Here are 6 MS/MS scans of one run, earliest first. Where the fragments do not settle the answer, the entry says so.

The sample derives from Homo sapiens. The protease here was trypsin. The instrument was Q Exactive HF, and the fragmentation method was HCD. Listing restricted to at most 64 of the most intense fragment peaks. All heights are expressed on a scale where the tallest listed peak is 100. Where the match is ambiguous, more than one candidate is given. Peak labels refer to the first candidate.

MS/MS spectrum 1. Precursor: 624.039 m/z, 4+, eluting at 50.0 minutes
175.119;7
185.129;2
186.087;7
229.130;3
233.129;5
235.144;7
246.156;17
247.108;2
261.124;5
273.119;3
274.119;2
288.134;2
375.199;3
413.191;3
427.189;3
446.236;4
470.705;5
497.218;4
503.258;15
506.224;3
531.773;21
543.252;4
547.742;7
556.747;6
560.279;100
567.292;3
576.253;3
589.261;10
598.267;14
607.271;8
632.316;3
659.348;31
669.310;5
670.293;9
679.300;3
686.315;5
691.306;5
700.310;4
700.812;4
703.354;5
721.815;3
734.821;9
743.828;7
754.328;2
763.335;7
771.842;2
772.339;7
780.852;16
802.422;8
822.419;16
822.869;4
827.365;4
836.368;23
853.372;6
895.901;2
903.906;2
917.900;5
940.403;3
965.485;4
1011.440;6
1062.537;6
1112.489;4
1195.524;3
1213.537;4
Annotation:
| m/z | ion |
|---|---|
| 175.12 | y1 |
| 246.16 | y2 |
| 375.20 | y3 |
| 446.24 | y4 |
| 503.26 | y5 |
| 560.28 | y6 |
| 659.35 | y7 |
| 822.42 | y8 |
| 853.37 | b7 |
| 427.19 | b7^2+ |
| 940.40 | b8 |
| 470.71 | b8^2+ |
| 1011.44 | b9 |
| 506.22 | b9^2+ |
| 1112.49 | b10 |
| 556.75 | b10^2+ |
| 1213.54 | b11 |
| 607.27 | b11^2+ |
| 700.31 | b12^2+ |
| 743.83 | b13^2+ |
| 772.34 | b14^2+ |
| 836.37 | b15^2+ |
| 917.90 | b16^2+ |
| 229.13 | y2-NH3 |
| 543.25 | y6-NH3 |
| 497.22 | b9-H2O^2+ |
| 547.74 | b10-H2O^2+ |
| 1195.52 | b11-H2O |
| 598.27 | b11-H2O^2+ |
| 691.31 | b12-H2O^2+ |
| 734.82 | b13-H2O^2+ |
| 763.34 | b14-H2O^2+ |
| 827.37 | b15-H2O^2+ |
| 186.09 | internal NA |
| 273.12 | internal SGQ |
| 274.12 | internal WS |
| 288.13 | internal TW |
| 700.81 | b12^2+ iso1 |
Leading candidate: N[Ammonia-loss]NYRNAHSATTWSGQYVGGAEAR, long shot, 25% or NN[Ammonia-loss]YRNAHSATTWSGQYVGGAEAR, long shot, 25% or NNYRN[Ammonia-loss]AHSATTWSGQYVGGAEAR, long shot, 25%
These differ only in where the modification sits.
Neutral mass: 2492.127 Da

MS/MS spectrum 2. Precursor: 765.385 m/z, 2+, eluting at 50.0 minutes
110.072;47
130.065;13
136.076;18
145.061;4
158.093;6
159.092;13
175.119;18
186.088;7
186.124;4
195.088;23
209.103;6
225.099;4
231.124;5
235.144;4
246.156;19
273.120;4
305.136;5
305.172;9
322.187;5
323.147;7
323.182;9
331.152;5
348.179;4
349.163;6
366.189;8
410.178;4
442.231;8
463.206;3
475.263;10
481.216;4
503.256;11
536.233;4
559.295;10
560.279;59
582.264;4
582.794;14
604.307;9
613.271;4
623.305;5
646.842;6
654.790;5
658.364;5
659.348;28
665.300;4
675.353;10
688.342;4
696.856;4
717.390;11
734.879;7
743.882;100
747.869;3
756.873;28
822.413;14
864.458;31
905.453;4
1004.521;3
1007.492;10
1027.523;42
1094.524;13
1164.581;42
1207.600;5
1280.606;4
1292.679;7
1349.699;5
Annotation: nothing assigned
Leading candidate: no reliable match
Neutral mass: 1528.755 Da

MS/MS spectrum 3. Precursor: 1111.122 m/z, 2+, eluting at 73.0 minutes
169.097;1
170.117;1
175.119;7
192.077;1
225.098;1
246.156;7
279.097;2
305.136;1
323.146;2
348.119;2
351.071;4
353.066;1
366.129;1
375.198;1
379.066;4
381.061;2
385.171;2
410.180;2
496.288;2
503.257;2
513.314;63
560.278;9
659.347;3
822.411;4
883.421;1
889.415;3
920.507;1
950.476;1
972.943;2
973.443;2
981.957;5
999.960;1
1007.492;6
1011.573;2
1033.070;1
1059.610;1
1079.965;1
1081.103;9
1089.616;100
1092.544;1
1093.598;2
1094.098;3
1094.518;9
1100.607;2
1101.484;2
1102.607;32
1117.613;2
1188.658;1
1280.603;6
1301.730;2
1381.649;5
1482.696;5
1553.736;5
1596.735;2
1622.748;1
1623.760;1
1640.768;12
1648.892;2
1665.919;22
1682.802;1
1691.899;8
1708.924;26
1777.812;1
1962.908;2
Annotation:
| m/z | ion |
|---|---|
| 175.12 | y1 |
| 513.31 | y4 |
| 1117.61 | y10 |
| 1188.66 | y11 |
| 1301.73 | y12 |
| 1033.07 | y18^2+ |
| 920.51 | b7 |
| 1708.92 | b15 |
| 496.29 | y4-NH3 |
| 1691.90 | b15-NH3 |
| 1102.61 | parent-NH3^2+ |
Leading candidate: RHQK[Carbamyl]VVEIAPAAHLDPQLR, long shot, 20% or [Carbamyl]-RHQKVVEIAPAAHLDPQLR, long shot, 10%
These differ only in where the modification sits.
Neutral mass: 2220.229 Da

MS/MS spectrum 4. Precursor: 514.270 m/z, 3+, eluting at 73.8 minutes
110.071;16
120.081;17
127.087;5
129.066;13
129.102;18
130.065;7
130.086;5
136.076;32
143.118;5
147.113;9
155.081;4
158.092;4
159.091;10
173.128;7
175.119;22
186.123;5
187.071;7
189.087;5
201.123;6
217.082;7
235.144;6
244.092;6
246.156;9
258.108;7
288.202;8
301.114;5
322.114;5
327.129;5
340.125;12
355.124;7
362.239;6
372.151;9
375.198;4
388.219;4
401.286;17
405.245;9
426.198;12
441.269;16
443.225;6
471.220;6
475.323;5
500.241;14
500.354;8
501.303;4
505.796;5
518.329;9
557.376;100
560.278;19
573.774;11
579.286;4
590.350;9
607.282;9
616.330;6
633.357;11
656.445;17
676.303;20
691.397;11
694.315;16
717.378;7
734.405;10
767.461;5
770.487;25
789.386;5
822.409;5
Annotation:
| m/z | ion |
|---|---|
| 147.11 | y1 |
| 405.25 | y3 |
| 518.33 | y4 |
| 633.36 | y5 |
| 734.41 | y6 |
| 340.13 | b3 |
| 607.28 | b6 |
| 694.32 | b7 |
| 129.10 | y1-H2O |
| 130.09 | y1-NH3 |
| 388.22 | y3-NH3 |
| 501.30 | y4-NH3 |
| 616.33 | y5-NH3 |
| 717.38 | y6-NH3 |
| 322.11 | b3-H2O |
| 676.30 | b7-H2O |
| 789.39 | b8-H2O |
| 579.29 | a6 |
| 110.07 | imm(H) |
Leading candidate: SDHPGISITDLSK[Carbamyl]K, very likely, 90%
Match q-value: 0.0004; Neutral mass: 1539.788 Da

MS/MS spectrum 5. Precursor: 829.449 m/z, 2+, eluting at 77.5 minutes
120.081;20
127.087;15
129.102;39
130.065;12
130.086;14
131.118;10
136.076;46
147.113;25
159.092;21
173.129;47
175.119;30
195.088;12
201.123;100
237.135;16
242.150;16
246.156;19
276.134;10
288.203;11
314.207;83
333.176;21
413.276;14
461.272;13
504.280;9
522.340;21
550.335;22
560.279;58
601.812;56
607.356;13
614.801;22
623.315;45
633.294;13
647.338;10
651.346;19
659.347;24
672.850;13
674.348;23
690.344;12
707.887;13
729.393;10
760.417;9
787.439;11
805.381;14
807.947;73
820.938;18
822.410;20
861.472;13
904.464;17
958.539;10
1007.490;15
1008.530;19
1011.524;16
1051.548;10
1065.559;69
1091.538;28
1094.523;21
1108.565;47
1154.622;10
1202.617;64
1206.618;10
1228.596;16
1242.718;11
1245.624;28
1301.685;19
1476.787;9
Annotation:
| m/z | ion |
|---|---|
| 147.11 | y1 |
| 333.18 | y3 |
| 504.28 | y4 |
| 690.34 | y6 |
| 1051.55 | y9 |
| 1108.57 | y10 |
| 1245.62 | y11 |
| 623.32 | y11^2+ |
| 672.85 | y12^2+ |
| 729.39 | y13^2+ |
| 201.12 | b2 |
| 314.21 | b3 |
| 413.28 | b4 |
| 550.34 | b5 |
| 607.36 | b6 |
| 1154.62 | b11 |
| 129.10 | y1-H2O |
| 130.09 | y1-NH3 |
| 1091.54 | y10-NH3 |
| 1228.60 | y11-NH3 |
| 614.80 | y11-NH3^2+ |
| 173.13 | a2 |
| 522.34 | a5 |
| 820.94 | parent-NH3^2+ |
| 195.09 | internal HG |
| 237.14 | internal VH |
| 120.08 | imm(F) |
Leading candidate: TVIVHGFTLGEK[Carbamyl]GEK, likely, 75%
Neutral mass: 1656.883 Da

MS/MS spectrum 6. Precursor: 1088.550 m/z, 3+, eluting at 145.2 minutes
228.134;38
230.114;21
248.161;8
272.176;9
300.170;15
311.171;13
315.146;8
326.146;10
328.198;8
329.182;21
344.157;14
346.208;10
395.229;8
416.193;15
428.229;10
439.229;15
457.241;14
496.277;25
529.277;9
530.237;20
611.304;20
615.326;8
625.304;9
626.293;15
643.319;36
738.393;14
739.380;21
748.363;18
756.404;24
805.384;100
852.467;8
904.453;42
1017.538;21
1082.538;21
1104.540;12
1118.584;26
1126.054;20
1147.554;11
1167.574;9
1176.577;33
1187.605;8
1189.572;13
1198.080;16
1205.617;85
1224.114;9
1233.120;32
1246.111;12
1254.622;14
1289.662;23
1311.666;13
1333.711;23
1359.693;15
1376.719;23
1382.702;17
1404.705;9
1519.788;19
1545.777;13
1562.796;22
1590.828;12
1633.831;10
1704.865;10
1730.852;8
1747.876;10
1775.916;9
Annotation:
| m/z | ion |
|---|---|
| 248.16 | y2 |
| 395.23 | y3 |
| 496.28 | y4 |
| 611.30 | y5 |
| 748.36 | y6 |
| 805.38 | y7 |
| 904.45 | y8 |
| 1017.54 | y9 |
| 1118.58 | y10 |
| 1205.62 | y11 |
| 1376.72 | y12 |
| 1562.80 | y13 |
| 1633.83 | y14 |
| 1747.88 | y15 |
| 1147.55 | y21^2+ |
| 1198.08 | y22^2+ |
| 1254.62 | y23^2+ |
| 228.13 | b2 |
| 329.18 | b3 |
| 457.24 | b4 |
| 643.32 | b5 |
| 756.40 | b6 |
| 1187.61 | y11-H2O |
| 1359.69 | y12-NH3 |
| 1545.78 | y13-NH3 |
| 1730.85 | y15-NH3 |
| 1189.57 | y22-NH3^2+ |
| 1246.11 | y23-NH3^2+ |
| 311.17 | b3-H2O |
| 439.23 | b4-H2O |
| 625.30 | b5-H2O |
| 626.29 | b5-NH3 |
| 738.39 | b6-H2O |
| 739.38 | b6-NH3 |
| 852.47 | b7-NH3 |
| 615.33 | a5 |
| 1082.54 | parent-H2O^3+ |
| 230.11 | internal TQ |
| 272.18 | internal WL-CO |
| 300.17 | internal WL |
| 315.15 | internal QW |
| 326.15 | internal NTQ-H2O |
| 344.16 | internal NTQ |
| 416.19 | internal TQW |
| 428.23 | internal QWL |
| 529.28 | internal TQWL |
| 530.24 | internal NTQW |
Leading candidate: INTQWLLTSGTTEANAWK[Carbamyl]STLVGHDTFTK, likely, 80%
Neutral mass: 3262.628 Da